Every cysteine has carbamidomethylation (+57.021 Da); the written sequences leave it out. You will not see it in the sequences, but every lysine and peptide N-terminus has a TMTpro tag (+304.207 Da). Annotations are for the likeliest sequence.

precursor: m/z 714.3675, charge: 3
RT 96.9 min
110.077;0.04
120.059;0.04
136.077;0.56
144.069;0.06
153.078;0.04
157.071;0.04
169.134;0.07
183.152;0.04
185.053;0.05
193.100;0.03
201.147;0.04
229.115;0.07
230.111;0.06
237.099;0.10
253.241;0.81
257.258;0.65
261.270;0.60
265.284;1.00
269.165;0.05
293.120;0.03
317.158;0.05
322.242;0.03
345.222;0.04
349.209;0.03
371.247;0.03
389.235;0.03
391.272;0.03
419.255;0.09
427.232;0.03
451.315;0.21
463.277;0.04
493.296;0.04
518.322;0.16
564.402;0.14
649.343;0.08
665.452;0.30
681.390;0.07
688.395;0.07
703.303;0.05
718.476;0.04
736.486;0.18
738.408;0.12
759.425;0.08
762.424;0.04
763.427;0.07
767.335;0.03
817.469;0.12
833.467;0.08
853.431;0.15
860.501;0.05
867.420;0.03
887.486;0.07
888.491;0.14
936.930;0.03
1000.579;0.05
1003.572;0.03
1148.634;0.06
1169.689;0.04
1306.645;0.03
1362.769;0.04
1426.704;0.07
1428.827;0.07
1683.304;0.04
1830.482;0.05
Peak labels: 451.315 is y1 | 564.402 is y2 | 665.452 is y3 | 736.486 is y4 | 419.255 is b1 | 518.322 is b2 | 681.390 is b3 | 738.408 is b4 | 853.431 is b5 | 718.476 is y4-18 | 136.077 is immonium Y
Match: NVYGDCDNYATLK
Confidence in the match: very strong
Modified residues: only the fixed ones
Matched intensity: 27%
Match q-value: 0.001
Species: Cricetulus griseus
Cleavage: one end was not made by the enzyme

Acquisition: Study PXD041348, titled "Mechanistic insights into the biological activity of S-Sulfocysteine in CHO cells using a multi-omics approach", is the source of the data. The biological source of the sample is Cricetulus griseus. Recorded for this sample: run type: fraction series; strain: CHO-K1 GS; material: cells; extract: tryptic peptides, high pH reversed-phase fraction; fraction: fraction 2. Proteins were proteolysed with trypsin. The measurements were made on timsTOF Pro.